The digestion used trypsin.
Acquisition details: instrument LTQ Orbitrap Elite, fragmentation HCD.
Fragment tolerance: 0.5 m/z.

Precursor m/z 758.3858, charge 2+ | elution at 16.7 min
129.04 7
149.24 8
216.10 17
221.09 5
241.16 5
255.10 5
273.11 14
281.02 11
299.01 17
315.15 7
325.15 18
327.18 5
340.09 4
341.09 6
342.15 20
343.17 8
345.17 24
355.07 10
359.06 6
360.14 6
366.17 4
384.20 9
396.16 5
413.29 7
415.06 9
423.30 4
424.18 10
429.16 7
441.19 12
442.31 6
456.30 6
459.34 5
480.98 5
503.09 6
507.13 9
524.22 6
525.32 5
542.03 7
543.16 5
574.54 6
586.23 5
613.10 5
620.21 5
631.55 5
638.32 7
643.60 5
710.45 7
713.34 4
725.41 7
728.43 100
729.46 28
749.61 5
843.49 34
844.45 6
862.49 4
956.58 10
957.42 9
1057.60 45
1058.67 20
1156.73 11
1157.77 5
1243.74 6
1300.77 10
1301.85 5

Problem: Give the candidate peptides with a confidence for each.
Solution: TNGSVTIDPGTQPTK (high)

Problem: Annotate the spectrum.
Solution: 345.17 = y3 +PTK | 728.43 = y7 | 843.49 = y8 +D | 956.58 = y9 +I | 1057.60 = y10 +T | 1156.73 = y11 +V | 1243.74 = y12 +S | 1300.77 = y13 +G | 216.10 = b2 +TN | 273.11 = b3 +G | 459.34 = b5 +SV | 327.18 = y3-H2O | 456.30 = y4-NH3 | 710.45 = y7-H2O | 255.10 = b3-H2O | 342.15 = b4-H2O | 441.19 = b5-H2O | 749.61 = precursor-H2O(2+) | 729.46 = y7+i | 844.45 = y8+i | 1058.67 = y10+i | 1157.77 = y11+i | 1301.85 = y13+i

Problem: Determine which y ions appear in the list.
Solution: y3, y7, y8, y9, y10, y11, y12 and y13.

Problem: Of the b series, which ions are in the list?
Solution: b2, b3 and b5.

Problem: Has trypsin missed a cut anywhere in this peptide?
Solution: No missed cleavages.

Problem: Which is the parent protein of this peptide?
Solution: Cellulosome anchoring protein cohesin region (Ccel_0728, B8I7V0, Ruminiclostridium cellulolyticum), residues 419 to 433.